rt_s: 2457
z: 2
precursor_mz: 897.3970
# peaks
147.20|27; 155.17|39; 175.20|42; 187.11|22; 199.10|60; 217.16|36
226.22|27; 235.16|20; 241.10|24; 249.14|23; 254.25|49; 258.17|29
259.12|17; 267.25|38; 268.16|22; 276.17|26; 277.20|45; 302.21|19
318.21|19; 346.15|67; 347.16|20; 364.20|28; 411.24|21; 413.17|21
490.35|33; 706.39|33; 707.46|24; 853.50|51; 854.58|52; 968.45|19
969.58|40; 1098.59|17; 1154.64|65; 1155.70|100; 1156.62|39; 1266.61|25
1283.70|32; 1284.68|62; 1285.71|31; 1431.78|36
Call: ESFFEGEDFSETLTR (secure, 99%)
Formula: C79H112N18O30
Precursor mass error: +0.2 ppm
Cleavages seen: 10 of 14
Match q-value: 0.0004
Protein match: Endoplasmic reticulum chaperone BIP (Hsc70-3, A0A7M6URI6)
Organism: Apis mellifera
Peptide ends: one end was not made by the enzyme
Annotation: 175.20 -> y1; 199.10 -> b2-H2O; 217.16 -> b2; 258.17 -> y2-H2O; 276.17 -> y2; 346.15 -> b3-H2O; 364.20 -> b3; 490.35 -> y4; 706.39 -> y6; 853.50 -> y7; 968.45 -> y8; 1154.64 -> y10; 1266.61 -> y11-NH3; 1283.70 -> y11

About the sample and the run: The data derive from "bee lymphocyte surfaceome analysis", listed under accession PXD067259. The sample was sourced from Apis mellifera. Recorded for this sample: material: hemocytes; extract: cell-surface tryptic shaving peptides. The peptides come from proteins digested with trypsin. MS instrument: Orbitrap Exploris 240 | fragmentation: HCD. Fragment tolerance: 0.5 m/z.